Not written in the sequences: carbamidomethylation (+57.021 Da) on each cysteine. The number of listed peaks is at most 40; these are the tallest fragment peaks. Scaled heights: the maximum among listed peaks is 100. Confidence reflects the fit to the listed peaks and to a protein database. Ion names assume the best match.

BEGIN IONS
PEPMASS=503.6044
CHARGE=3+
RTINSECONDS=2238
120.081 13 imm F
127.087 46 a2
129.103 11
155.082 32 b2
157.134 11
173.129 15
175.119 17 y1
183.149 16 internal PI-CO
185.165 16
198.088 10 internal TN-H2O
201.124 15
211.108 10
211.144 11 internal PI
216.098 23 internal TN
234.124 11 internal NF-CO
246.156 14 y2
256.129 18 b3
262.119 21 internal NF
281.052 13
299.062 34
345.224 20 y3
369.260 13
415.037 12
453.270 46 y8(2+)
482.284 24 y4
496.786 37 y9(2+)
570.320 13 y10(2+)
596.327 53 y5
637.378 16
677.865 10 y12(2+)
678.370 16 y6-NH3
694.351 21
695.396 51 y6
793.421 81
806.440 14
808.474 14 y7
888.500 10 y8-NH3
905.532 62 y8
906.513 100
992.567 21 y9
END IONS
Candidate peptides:
  GPTNFSPIVNHVAR	99%
Monoisotopic mass: 1507.7896 Da; Error: +1.2 ppm; Backbone bonds with an ion: 12 of 13; Protein match: Copine-2 (CPNE2, Q96FN4); Residues whose order the peaks leave open: G1-P2

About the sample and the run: The sample material stems from Homo sapiens. Fragmentation method: HCD.